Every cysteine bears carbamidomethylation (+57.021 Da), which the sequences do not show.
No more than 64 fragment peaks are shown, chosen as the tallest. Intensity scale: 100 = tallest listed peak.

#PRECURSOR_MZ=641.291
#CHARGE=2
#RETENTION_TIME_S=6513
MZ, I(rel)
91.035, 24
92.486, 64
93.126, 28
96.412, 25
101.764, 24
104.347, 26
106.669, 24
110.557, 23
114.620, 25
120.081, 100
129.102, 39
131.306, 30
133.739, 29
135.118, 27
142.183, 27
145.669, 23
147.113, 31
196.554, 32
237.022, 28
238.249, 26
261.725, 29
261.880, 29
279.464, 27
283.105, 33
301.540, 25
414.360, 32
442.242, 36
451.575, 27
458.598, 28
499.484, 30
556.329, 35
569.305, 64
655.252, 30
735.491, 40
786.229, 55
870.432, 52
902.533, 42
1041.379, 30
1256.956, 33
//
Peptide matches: {"(pyro)-QDGQSDVFAGFK": "probable"}
Monoisotopic mass: 1280.5673 Da | Intensity explained: 21% | Protein: Cystathionine gamma-lyase (CTH, A0A671Z3I2) | Residues: 7-18
Assigned peaks:
120.081,imm F
129.102,y1-H2O+
147.113,y1+
569.305,y5+
870.432,y8+

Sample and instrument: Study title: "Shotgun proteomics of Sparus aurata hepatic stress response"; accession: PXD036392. Sample from Sparus aurata. Sample conditions: material: liver; trial: net handling; time: 45 days. The digest was prepared with trypsin. Analysis was carried out on Q Exactive.